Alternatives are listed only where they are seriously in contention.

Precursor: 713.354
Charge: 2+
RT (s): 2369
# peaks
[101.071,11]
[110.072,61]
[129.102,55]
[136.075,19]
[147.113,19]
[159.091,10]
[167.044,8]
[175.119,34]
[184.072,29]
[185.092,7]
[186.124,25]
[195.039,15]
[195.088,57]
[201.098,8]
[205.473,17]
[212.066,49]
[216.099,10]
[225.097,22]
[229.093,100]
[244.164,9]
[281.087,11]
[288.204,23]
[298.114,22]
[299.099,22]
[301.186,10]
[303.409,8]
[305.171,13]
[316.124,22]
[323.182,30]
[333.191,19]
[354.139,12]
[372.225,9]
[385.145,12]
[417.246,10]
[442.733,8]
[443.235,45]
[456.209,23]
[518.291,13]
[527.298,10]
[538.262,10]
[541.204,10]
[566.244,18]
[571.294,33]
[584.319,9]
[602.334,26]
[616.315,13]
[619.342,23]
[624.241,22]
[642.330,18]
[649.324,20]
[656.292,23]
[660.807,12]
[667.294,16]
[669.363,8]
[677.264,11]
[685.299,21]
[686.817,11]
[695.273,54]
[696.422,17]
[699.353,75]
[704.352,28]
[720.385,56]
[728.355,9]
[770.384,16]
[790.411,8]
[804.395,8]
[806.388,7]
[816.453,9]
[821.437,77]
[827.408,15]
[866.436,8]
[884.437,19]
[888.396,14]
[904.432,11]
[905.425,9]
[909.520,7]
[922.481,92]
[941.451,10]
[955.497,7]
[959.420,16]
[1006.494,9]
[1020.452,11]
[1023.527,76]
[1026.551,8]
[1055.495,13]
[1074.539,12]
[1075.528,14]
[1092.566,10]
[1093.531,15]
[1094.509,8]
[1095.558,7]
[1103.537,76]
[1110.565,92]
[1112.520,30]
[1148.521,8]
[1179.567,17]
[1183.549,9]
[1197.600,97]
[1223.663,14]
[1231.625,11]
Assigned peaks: 110.072 imm. H | 129.102 y1-H2O | 147.113 y1 | 159.091 imm. W | 195.088 b2 | 305.171 b3-H2O | 323.182 b3 | 333.191 y2 | 538.262 b11-H2O²⁺ | 584.319 y5-H2O | 602.334 y5 | 616.315 y11²⁺ | 704.352 precursor-H2O²⁺ | 790.411 y7 | 806.388 b8-H2O | 888.396 y8-NH3 | 904.432 b9-NH3 | 905.425 y8 | 1006.494 y9 | 1075.528 b11-H2O | 1093.531 b11 | 1103.537 y10 | 1231.625 y11
Putative peptide: HGKPTDSTPATWK, very likely
Matched intensity: 23% | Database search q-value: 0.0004

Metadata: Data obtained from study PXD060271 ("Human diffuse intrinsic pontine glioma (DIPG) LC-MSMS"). The sample derives from Homo sapiens. Enzyme used for proteolysis: trypsin. Fragment spectra were generated by HCD and measured on Q Exactive HF.